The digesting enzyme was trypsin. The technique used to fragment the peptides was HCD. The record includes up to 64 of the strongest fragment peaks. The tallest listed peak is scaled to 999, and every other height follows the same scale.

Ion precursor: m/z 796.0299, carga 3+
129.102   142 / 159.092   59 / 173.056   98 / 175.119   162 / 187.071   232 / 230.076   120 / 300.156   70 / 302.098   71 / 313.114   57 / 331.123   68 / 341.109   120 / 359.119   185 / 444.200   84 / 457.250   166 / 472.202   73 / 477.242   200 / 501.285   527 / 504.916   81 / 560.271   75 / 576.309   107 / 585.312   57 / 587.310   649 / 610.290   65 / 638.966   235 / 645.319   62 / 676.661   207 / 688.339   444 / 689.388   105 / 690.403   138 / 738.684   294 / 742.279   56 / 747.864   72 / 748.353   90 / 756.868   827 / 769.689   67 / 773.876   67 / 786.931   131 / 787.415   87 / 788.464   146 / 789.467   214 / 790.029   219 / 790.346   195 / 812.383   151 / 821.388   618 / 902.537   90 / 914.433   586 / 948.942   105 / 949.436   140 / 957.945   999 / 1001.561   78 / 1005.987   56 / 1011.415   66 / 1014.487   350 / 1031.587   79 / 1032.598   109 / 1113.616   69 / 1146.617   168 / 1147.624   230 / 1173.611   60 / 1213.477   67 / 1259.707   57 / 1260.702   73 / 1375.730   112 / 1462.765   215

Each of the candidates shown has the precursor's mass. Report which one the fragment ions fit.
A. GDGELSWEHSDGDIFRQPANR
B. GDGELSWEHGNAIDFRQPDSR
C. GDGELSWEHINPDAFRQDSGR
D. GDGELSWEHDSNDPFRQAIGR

Pick A, GDGELSWEHSDGDIFRQPANR. Count the b and y ions that match: 19 for A, 12 for B, 12 for C and 15 for D.

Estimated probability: 0.99
Fragment ions: 175.119 y1 | 457.250 y4 | 585.312 y5 | 1001.561 y8 | 501.285 y8^2 | 1173.611 y10 | 587.310 y10^2 | 688.339 y12^2 | 756.868 y13^2 | 821.388 y14^2 | 914.433 y15^2 | 957.945 y16^2 | 1014.487 y17^2 | 738.684 y19^3 | 173.056 b2 | 230.076 b3 | 359.119 b4 | 472.202 b5 | 1011.415 b9 | 1213.477 b11 | 747.864 y13-18^2 | 748.353 y13-17^2 | 812.383 y14-18^2 | 948.942 y16-18^2 | 949.436 y16-17^2 | 341.109 b4-18 | 331.123 a4 | 790.029 parent-18^3 | 187.071 internal-GE | 300.156 internal-GEL | 302.098 internal-DGE | 159.092 immonium W